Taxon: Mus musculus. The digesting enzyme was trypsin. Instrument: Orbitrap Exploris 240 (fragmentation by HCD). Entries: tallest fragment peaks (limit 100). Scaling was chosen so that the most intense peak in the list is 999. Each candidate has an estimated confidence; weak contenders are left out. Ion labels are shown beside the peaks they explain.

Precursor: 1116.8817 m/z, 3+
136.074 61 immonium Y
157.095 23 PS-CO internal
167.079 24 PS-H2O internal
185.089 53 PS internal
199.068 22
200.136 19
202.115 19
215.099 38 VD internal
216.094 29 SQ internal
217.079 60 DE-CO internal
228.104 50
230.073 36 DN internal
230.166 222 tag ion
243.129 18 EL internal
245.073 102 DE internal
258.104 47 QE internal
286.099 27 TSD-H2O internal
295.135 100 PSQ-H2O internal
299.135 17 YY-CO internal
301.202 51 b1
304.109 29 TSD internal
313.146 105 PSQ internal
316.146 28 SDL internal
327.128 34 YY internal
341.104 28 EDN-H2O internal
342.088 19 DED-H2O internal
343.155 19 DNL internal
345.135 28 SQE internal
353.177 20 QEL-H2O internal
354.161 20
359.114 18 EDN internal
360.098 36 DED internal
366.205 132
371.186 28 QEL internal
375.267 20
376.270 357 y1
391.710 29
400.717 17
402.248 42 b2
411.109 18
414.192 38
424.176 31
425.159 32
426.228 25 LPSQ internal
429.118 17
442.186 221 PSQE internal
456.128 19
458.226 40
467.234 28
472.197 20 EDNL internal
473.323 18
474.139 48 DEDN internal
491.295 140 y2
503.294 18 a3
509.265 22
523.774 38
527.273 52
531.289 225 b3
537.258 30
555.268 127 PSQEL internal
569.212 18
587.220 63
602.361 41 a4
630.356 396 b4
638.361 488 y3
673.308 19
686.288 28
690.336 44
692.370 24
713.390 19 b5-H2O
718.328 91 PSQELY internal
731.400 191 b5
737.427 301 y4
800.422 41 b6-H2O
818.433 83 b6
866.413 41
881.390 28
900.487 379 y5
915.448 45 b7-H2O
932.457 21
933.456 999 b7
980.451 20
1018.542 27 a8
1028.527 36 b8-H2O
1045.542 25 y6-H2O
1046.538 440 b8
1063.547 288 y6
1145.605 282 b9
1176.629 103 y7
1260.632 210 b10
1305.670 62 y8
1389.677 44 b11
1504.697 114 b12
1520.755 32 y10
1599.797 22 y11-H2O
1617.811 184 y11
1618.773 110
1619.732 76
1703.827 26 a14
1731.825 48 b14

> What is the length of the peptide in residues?
Residue count: 25.

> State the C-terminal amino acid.
K = lysine.

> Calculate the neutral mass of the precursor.
A neutral mass of 3347.623 Da follows from (m/z − 1.00728) × 3.

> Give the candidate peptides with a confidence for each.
{"(+229.16)-ATEVTSDLVDEDNLPSQELYYVFDK(+229.16)": "99%"}

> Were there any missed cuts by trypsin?
Missed cleavages: none.

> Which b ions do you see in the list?
b1, b2, b3, b4, b5, b6, b7, b8, b9, b10, b11, b12 and b14.

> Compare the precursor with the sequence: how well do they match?
Using the theoretical m/z of 1116.8974, one obtains an error of -14.0 ppm.

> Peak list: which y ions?
y1, y2, y3, y4, y5, y6, y7, y8, y10 and y11.